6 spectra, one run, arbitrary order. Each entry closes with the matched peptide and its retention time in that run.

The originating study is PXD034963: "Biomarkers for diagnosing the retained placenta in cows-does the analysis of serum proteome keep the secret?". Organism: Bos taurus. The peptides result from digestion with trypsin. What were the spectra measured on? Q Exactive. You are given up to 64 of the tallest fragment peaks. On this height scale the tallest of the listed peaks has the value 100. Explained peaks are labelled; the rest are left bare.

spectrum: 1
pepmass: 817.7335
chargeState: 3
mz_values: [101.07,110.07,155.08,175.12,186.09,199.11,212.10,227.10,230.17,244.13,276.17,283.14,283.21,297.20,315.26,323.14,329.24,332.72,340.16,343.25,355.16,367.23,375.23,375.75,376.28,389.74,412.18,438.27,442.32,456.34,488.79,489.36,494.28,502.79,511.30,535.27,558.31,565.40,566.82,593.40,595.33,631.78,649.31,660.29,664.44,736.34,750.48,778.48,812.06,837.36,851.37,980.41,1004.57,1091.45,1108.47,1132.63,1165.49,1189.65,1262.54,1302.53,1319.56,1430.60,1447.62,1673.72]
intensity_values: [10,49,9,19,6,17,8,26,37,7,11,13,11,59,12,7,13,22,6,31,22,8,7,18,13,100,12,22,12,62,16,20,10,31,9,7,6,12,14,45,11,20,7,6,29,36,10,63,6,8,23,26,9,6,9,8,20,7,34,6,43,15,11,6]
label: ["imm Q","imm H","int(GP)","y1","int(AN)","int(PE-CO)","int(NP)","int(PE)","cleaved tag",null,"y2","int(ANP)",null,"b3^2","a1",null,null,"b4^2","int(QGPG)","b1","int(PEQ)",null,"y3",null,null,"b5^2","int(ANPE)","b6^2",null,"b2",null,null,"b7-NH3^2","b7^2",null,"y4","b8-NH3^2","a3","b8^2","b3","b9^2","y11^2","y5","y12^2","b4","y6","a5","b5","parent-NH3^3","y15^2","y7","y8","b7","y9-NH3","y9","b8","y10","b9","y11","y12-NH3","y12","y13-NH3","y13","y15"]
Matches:
1. [TMT6plex]-ILHANPEQGPGQEDSNC[Carbamidomethyl]VTR (99%)
Recorded at 53.6 min

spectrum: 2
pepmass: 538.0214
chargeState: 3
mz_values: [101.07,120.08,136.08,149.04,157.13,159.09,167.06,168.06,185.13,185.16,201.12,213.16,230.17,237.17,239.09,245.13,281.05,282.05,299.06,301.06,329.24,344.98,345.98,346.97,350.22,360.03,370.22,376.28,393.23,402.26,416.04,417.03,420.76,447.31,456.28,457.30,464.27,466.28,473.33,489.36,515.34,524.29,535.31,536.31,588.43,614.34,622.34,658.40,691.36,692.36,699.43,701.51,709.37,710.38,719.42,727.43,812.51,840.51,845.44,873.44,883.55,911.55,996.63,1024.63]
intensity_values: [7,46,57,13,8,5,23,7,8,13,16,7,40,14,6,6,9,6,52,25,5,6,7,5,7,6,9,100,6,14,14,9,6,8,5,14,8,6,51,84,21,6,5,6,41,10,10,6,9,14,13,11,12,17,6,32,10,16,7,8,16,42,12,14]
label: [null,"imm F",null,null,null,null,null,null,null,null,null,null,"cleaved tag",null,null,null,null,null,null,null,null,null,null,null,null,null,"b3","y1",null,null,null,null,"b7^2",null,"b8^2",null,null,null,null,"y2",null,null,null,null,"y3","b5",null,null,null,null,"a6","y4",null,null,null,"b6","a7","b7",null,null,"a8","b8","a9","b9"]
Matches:
1. VNRPFLIAIVLK[TMT6plex] (99%)
Recorded at 88.8 min

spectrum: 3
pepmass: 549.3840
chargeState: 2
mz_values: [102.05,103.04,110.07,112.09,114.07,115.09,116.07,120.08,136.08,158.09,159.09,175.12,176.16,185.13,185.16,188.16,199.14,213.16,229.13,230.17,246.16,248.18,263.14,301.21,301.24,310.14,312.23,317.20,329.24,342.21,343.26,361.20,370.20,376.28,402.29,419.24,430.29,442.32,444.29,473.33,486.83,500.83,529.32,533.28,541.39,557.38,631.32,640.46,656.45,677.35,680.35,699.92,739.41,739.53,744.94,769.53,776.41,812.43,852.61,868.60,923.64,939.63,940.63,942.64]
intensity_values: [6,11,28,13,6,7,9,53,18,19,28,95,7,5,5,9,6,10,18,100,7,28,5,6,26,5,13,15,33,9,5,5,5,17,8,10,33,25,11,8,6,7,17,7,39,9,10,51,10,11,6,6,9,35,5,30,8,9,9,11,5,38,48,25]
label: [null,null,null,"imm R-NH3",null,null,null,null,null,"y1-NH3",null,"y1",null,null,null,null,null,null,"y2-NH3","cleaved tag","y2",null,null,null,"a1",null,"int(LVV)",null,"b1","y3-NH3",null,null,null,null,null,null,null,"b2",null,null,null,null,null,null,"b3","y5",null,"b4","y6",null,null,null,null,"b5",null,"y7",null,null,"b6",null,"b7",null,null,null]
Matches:
1. [TMT6plex]-VLVVVLAR (99%)
Recorded at 84.0 min

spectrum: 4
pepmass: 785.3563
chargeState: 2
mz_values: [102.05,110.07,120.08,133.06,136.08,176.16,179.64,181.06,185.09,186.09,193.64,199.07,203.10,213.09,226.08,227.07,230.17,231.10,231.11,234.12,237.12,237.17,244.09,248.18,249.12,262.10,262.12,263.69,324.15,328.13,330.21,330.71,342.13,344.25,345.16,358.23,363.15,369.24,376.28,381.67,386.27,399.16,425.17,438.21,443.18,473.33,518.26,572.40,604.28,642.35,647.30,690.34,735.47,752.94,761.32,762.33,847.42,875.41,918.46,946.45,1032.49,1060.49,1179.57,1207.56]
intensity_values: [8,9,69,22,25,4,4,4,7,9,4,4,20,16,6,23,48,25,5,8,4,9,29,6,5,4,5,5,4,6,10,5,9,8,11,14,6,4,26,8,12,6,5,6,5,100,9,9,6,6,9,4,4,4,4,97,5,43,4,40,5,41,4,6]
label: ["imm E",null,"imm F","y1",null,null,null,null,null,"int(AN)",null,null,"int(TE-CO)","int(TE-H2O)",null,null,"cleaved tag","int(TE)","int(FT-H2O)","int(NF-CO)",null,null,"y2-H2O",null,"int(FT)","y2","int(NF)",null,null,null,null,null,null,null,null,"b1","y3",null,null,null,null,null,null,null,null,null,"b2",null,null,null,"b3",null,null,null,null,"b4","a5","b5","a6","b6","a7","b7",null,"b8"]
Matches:
1. [TMT6plex]-QC[Carbamidomethyl]EDLANFTEN (99%)
Recorded at 75.5 min

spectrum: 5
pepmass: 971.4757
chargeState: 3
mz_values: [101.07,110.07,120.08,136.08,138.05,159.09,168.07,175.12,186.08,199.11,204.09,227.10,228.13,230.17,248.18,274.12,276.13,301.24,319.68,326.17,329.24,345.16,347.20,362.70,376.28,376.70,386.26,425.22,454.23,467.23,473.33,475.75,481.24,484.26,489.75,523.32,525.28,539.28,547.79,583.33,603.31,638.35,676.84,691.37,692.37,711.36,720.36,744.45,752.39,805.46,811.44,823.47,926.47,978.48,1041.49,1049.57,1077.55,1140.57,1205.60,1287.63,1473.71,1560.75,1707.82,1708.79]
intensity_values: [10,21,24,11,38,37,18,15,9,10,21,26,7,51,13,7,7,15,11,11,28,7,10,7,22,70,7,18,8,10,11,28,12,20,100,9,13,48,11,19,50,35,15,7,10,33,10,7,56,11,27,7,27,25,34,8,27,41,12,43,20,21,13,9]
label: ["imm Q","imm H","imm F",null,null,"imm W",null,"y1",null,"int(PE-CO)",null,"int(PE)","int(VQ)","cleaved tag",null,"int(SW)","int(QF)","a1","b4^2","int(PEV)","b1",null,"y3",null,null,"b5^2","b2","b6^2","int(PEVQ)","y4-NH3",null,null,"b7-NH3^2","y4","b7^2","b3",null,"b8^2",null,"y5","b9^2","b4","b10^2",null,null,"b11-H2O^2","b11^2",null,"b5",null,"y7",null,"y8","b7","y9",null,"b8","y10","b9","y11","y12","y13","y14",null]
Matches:
1. [TMT6plex]-VGHDNPEVQFSWFVDDVEVHTAR (99%)
Recorded at 88.8 min

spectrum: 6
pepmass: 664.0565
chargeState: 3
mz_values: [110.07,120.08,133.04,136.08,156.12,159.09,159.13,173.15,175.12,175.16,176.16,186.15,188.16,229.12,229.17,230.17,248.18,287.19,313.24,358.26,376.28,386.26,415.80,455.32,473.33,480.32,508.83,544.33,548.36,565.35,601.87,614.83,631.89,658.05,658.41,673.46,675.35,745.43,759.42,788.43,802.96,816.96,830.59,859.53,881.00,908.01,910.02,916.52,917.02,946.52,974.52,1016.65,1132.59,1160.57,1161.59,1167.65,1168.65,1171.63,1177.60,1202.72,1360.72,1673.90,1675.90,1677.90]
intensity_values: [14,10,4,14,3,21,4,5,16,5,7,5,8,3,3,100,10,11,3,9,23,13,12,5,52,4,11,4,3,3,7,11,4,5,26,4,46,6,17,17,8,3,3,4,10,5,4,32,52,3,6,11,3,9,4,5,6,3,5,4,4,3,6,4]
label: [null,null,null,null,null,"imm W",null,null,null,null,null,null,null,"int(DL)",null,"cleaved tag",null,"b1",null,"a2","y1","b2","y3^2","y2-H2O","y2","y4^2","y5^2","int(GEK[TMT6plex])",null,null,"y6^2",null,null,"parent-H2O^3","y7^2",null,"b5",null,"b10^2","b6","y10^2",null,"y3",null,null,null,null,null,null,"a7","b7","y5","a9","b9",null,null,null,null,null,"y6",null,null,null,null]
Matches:
1. [TMT6plex]-GVSSDLWGEK[TMT6plex]PK[TMT6plex] (99%)
Recorded at 68.1 min